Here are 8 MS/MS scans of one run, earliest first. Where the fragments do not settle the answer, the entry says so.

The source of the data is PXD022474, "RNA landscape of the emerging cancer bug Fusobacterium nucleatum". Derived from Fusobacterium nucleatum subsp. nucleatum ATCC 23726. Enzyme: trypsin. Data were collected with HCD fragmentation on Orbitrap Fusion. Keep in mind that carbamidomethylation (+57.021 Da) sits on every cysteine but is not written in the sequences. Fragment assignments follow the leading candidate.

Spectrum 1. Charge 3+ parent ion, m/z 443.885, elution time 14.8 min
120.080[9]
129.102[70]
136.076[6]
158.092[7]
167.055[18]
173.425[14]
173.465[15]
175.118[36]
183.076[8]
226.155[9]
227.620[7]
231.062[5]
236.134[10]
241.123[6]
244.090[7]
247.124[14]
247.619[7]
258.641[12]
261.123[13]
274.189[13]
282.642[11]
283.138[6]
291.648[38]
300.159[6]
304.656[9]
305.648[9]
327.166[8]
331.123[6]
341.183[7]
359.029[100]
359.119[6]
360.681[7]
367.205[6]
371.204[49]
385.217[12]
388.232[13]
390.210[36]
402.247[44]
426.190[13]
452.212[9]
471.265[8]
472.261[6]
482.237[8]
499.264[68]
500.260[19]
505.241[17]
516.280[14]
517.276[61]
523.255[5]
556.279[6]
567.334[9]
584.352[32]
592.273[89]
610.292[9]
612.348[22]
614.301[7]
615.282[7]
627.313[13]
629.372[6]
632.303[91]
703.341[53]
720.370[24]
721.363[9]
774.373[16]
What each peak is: y1 +R (175.12), y2 +V (274.19), y3 +Q (402.25), y4 +D (517.28), y5 +D (632.30), y6 +A (703.34), y7 +A (774.37), b2 +PK (226.16), b3 +D (341.18), b5 +SQ (556.28), b6 +A (627.31), y1-NH3 (158.09), y3-NH3 (385.22), y4-H2O (499.26), y5-NH3 (615.28), b6-NH3 (610.29), b6-NH3 2+ (305.65), int(DDQ) (359.12)
Proposed sequence: PKDSQAADDQVR
Confidence: 99%
Could also be: n/a
Modified residues: none
Cleavages seen: 9 of 11

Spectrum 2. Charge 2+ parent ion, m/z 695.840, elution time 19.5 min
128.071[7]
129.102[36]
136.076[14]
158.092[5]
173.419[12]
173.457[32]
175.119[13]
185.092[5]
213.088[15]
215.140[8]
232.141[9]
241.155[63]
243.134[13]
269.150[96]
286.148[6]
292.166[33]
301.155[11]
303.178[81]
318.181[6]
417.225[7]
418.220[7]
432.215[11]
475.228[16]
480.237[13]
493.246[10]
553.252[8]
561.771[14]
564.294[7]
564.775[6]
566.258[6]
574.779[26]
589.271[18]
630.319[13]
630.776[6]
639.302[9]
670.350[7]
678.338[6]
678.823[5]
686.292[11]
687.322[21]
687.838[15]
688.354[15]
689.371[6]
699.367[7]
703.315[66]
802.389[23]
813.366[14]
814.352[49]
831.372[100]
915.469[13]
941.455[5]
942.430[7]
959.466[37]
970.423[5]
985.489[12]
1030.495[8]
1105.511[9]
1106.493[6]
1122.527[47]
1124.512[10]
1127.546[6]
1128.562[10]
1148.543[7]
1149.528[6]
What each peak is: y1 +R (175.12), y2 +G (232.14), y3 +A (303.18), y5 +GD (475.23), y6 +N (589.27), y7 +N (703.32), y8 +Q (831.37), y9 +K (959.47), y9 2+ (480.24), y10 +Y (1122.53), y10 2+ (561.77), b2 +(+26)-LE (269.15), b3 +Y (432.22), y1-NH3 (158.09), y3-NH3 (286.15), y7-NH3 (686.29), y8-H2O (813.37), y8-NH3 (814.35), y9-H2O (941.46), y10-NH3 (1105.51), y10-NH3 2+ (553.25), b5-H2O (670.35), a2 (241.16), precursor-NH3 2+ (687.32), int(YK) (292.17), imm(Y) (136.08)
Proposed sequence: (+26)-LEYKQNNGDAGR
Confidence: 85%
Could also be: n/a
Modified residues: an acetaldehyde adduct on the N-terminus
Cleavages seen: 9 of 11

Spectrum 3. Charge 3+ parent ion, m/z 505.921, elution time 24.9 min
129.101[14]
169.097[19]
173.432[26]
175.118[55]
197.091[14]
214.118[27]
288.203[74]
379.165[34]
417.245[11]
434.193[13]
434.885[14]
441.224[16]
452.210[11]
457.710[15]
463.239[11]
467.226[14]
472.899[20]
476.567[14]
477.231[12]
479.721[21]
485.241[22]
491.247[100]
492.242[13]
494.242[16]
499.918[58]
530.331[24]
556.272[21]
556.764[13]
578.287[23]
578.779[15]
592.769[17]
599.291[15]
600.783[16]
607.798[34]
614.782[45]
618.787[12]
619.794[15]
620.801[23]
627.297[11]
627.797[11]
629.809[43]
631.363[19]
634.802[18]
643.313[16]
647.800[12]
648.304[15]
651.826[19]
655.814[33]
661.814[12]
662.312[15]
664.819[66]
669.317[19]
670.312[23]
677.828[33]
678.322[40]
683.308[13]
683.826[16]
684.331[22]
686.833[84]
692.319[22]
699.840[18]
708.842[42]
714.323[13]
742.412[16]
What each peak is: y1 +R (175.12), y2 +I (288.20), y3 +E (417.25), y4 +L (530.33), y9 2+ (578.29), y10 2+ +F (651.83), y10 3+ (434.89), y11 2+ +N (708.84), y11 3+ (472.90), b2 +VN (214.12), b6 2+ (379.17), b10 2+ (614.78), y6-NH3 (742.41), y10-NH3 2+ (643.31), y11-H2O 2+ (699.84), b2-NH3 (197.09), b7-H2O 2+ (434.19), b11-H2O 2+ (662.31), precursor-H2O 3+ (499.92)
Proposed sequence: VNFTEKQTLEIR with a calcium ion in place of two protons (+37.947 Da); the site is not settled
Confidence: 90%
Could also be: n/a

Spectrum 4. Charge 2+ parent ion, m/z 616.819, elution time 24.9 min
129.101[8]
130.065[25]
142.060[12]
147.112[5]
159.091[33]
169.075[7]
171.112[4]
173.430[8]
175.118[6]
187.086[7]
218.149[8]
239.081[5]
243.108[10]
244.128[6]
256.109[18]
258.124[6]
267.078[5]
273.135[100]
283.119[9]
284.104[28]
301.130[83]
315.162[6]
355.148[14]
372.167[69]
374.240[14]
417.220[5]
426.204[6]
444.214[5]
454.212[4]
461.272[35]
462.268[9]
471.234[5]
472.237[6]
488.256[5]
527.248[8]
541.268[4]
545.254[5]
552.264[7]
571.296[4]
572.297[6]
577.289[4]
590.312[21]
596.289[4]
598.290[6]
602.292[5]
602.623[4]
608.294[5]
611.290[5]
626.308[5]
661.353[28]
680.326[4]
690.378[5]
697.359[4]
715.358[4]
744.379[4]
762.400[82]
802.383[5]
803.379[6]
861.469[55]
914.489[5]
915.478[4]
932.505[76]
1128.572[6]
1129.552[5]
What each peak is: y1 +K (147.11), y2 +A (218.15), y3 +K(fo) (374.24), y4 +S (461.27), y5 +E (590.31), y6 +A (661.35), y7 +T (762.40), y8 +V (861.47), y9 +A (932.51), b2 +NW (301.13), b3 +A (372.17), b4 +V (471.23), y1-H2O (129.10), y9-H2O (914.49), y9-NH3 (915.48), b2-H2O (283.12), b2-NH3 (284.10), b4-NH3 (454.21), a2 (273.14), int(AV) (171.11), int(SK(fo)) (244.13), int(WA) (258.12), imm(W) (159.09)
Proposed sequence: NWAVTAESK(fo)AK
Confidence: 90%
Could also be: n/a
Modified residues: formylation on K9
Cleavages seen: 9 of 10

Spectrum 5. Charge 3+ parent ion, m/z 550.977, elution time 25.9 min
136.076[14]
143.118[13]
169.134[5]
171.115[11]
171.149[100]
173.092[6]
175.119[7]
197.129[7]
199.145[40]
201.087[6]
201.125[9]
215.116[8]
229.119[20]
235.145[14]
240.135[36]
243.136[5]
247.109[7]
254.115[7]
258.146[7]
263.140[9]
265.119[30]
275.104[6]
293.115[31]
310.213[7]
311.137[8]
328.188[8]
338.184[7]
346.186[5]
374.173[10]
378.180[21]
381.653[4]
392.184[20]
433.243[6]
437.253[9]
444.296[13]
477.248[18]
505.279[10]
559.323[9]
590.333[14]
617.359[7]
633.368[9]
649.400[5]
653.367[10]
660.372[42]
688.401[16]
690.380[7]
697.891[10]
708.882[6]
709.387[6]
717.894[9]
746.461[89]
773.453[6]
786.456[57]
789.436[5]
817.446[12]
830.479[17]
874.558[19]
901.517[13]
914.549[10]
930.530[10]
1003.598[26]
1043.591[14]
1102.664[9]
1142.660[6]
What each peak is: none made
Proposed sequence: unassigned

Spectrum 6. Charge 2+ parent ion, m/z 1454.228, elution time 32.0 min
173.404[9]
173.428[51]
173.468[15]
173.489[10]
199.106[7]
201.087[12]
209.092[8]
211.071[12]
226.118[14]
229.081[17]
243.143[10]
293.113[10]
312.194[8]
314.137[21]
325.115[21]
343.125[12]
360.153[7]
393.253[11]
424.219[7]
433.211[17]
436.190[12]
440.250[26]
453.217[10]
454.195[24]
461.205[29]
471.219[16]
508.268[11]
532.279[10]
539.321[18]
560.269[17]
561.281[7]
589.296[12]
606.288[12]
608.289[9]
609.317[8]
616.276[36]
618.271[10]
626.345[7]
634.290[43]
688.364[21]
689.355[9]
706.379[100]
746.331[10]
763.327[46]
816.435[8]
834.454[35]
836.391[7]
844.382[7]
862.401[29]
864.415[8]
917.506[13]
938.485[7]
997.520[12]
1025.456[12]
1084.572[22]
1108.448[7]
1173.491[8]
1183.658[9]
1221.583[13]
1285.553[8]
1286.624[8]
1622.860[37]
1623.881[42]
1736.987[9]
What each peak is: y3 +FVK (393.25), y4 +D (508.27), y5 +T (609.32), y6 +P (706.38), y8 +YK (997.52), y9 +S (1084.57), y10 +V (1183.66), y14 (1622.86), b2 +(+26)-DS (229.08), b3 +N (343.13), b4 +K (471.22), b5 +Y (634.29), b6 +E (763.33), b7 +V (862.40), b8 +Y (1025.46), b10 +M(ox)L (1285.55), y6-H2O (688.36), y6-NH3 (689.36), b2-H2O (211.07), b3-H2O (325.12), b4-H2O (453.22), b4-NH3 (454.20), b5-H2O (616.28), b7-H2O (844.38), b10-CH4SO (1221.58), a2 (201.09), a5 (606.29), int(PT) (199.11), int(NK) (243.14), int(YE) (293.11), int(LPT) (312.19), int(PTD) (314.14), int(PTLQ) (440.25), int(PTDF) (461.21), int(PTLQV) (539.32), int(PTDFV) (560.27)
Proposed sequence: (+26)-DSNKYEVYM(ox)LPTLQVSYKPTDFVK
Confidence: 90%
Could also be: n/a
Modified residues: an acetaldehyde adduct on the N-terminus and oxidation on M9
Cleavages seen: 15 of 23

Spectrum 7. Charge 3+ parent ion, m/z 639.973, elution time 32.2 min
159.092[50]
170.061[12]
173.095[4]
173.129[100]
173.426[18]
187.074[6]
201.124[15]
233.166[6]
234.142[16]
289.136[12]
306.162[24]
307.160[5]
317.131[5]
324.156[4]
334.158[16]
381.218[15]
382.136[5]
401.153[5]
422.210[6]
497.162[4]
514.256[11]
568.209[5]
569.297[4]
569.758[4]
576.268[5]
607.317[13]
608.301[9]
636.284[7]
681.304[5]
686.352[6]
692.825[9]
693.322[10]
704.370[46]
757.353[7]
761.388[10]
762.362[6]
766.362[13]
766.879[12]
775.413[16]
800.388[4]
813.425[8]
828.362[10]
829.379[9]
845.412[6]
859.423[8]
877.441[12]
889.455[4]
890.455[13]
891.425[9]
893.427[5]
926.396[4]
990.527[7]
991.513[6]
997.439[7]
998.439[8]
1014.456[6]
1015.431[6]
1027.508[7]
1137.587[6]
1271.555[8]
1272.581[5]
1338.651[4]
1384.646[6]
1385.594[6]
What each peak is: y2 +SK (234.14), y3 +F (381.22), y5 +PE (607.32), y6 +P (704.37), y7 +A (775.41), y9 +HD (1027.51), y9 2+ (514.26), y11 +N(deam)E (1271.56), y11 2+ (636.28), y12 +I (1384.65), y12 2+ (692.83), y13 2+ +F (766.36), b2 +SI (201.12), b7 (891.43), y6-H2O (686.35), y10-H2O 2+ (569.76), y13-H2O 2+ (757.35), a2 (173.13), int(DA) (187.07), int(WF-CO) (306.16), int(PPE) (324.16), int(WF) (334.16), int(N(deam)EH) (382.14), imm(W) (159.09), y12 2+ iso1 (693.32)
Proposed sequence: SIWFIN(deam)EHDAPPEFSK
Confidence: 90%
Could also be: n/a
Modified residues: deamidation on N6
Cleavages seen: 10 of 15

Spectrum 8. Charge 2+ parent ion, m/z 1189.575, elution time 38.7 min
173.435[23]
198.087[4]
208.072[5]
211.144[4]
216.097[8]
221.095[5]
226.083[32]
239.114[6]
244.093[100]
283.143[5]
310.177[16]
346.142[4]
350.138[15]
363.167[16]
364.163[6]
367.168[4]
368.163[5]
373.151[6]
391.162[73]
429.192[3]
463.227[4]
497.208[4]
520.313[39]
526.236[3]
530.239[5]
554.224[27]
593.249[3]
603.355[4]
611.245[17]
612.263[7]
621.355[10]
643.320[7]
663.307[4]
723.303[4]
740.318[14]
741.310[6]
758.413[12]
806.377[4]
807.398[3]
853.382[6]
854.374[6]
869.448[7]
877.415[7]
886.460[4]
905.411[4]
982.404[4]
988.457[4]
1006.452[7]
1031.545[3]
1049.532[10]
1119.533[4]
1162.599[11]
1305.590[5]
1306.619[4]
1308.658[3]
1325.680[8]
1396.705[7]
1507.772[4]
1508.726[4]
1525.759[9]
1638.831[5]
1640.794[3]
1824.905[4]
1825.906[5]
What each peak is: y2 +YK (310.18), y4 +PL (520.31), y5 +T (621.36), y6 +H (758.41), y7 +Q (886.46), y8 +Y (1049.53), y9 +L (1162.60), y10 +Y (1325.68), y11 +A (1396.71), y12 +E (1525.76), y13 +I (1638.83), y15 +GE (1824.91), b2 +(fo)-SQ (244.09), b3 +F (391.16), b4 +Y (554.22), b5 +G (611.25), b7 +EI (853.38), b8 +E (982.40), y5-H2O (603.36), y7-NH3 (869.45), y8-H2O (1031.55), y10-NH3 (1308.66), y12-H2O (1507.77), y12-NH3 (1508.73), b2-H2O (226.08), b3-H2O (373.15), a2 (216.10), a3 (363.17), int(PL) (211.14), int(HT) (239.11), int(QHT) (367.17), y15 iso1 (1825.91)
Proposed sequence: (fo)-SQFYGEIEAYLYQHTPLYK
Confidence: 90%
Could also be: n/a
Modified residues: formylation on the N-terminus
Cleavages seen: 15 of 18